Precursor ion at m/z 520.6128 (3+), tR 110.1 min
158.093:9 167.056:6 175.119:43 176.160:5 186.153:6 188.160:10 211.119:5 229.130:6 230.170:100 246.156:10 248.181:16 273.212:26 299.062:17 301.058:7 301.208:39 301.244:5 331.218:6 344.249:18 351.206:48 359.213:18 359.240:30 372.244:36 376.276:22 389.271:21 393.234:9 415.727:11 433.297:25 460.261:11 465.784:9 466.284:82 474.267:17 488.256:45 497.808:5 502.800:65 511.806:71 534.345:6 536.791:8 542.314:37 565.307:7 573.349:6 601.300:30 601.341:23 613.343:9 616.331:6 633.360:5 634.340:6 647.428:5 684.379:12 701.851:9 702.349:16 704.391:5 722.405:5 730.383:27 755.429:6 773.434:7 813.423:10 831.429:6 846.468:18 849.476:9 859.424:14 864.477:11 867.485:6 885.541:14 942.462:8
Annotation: {"158.093": "y(1)-NH3", "175.119": "y(1)", "229.130": "y(2)-NH3", "230.170": "tag ion", "246.156": "y(2)", "331.218": "a(1)", "351.206": "y(6) 2+", "359.213": "b(1)", "359.240": "y(3)", "415.727": "y(7) 2+", "460.261": "a(2)", "474.267": "y(4)", "488.256": "b(2)", "536.791": "y(9) 2+", "573.349": "a(3)", "601.300": "b(8) 2+", "601.341": "b(3)", "613.343": "y(5)-NH3", "684.379": "y(6)-NH3", "730.383": "b(4)", "813.423": "y(7)-NH3", "831.429": "a(5)", "859.424": "b(5)", "942.462": "y(8)-NH3"}
Possible sequences:
1. [+229.1629]-EELEEARDIAR (0.99)
Modified residues: a TMT 6/10/11-plex tag on the N-terminus | Error: +0.8 ppm | Explained intensity: 42% | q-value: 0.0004 | Organism: Homo sapiens | Measured neutral mass: 1558.817 Da | Order not shown by the fragments: A6-R7

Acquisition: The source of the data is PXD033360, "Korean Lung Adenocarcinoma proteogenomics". The sample was taken from Homo sapiens. Recorded for this sample: material: lung tissue; clinical group: never-smoker lung adenocarcinoma without EGFR or ALK alteration; extract: tryptic peptides, high-pH reversed-phase fraction, global proteome; fraction: 20. The digesting enzyme was trypsin. The measurements used Q Exactive as the mass spectrometer and HCD for fragmentation.